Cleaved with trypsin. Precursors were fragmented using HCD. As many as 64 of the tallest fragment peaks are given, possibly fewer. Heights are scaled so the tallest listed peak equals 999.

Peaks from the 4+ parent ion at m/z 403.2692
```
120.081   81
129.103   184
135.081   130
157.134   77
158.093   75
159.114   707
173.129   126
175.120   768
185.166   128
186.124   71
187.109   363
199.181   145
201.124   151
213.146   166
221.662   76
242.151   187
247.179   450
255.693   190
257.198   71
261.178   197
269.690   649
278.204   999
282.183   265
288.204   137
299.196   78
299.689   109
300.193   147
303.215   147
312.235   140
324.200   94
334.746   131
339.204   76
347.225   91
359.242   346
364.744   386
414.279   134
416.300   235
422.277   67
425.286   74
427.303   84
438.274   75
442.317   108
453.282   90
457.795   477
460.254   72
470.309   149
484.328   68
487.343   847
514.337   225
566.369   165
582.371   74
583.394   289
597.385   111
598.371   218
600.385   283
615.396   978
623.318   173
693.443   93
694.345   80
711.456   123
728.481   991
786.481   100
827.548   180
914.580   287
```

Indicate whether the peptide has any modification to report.
Nope.

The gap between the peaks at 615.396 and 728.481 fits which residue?
Taking the difference yields 113.085, in agreement with leucine or isoleucine (L/I), residue mass 113.084.

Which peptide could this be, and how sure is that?
KKNVLISVLQAIRK
Confidence: 99%

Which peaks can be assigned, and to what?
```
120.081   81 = unassigned
129.103   184 = b2++
135.081   130 = unassigned
157.134   77 = unassigned
158.093   75 = unassigned
159.114   707 = internal-SV-CO
173.129   126 = internal-IS-CO
175.120   768 = unassigned
185.166   128 = unassigned
186.124   71 = b3++
187.109   363 = internal-SV
199.181   145 = unassigned
201.124   151 = internal-IS
213.146   166 = unassigned
221.662   76 = unassigned
242.151   187 = internal-LQ
247.179   450 = unassigned
255.693   190 = unassigned
257.198   71 = b2+
261.178   197 = unassigned
269.690   649 = unassigned
278.204   999 = unassigned
282.183   265 = internal-ISV-H2O
288.204   137 = unassigned
299.196   78 = unassigned
299.689   109 = y5-NH3++
300.193   147 = internal-ISV
303.215   147 = y2+
312.235   140 = unassigned
324.200   94 = unassigned
334.746   131 = unassigned
339.204   76 = unassigned
347.225   91 = unassigned
359.242   346 = unassigned
364.744   386 = y6++
414.279   134 = y7++
416.300   235 = y3+
422.277   67 = unassigned
425.286   74 = unassigned
427.303   84 = unassigned
438.274   75 = unassigned
442.317   108 = a4+
453.282   90 = b4-NH3+
457.795   477 = y8++
460.254   72 = unassigned
470.309   149 = b4+
484.328   68 = unassigned
487.343   847 = unassigned
514.337   225 = y9++
566.369   165 = b5-NH3+
582.371   74 = unassigned
583.394   289 = b5+
597.385   111 = unassigned
598.371   218 = y5-NH3+
600.385   283 = unassigned
615.396   978 = y5+
623.318   173 = unassigned
693.443   93 = unassigned
694.345   80 = unassigned
711.456   123 = y6-NH3+
728.481   991 = y6+
786.481   100 = unassigned
827.548   180 = y7+
914.580   287 = y8+
```

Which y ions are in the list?
y2, y3, y5, y6, y7, y8 and y9.

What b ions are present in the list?
b2, b3, b4 and b5.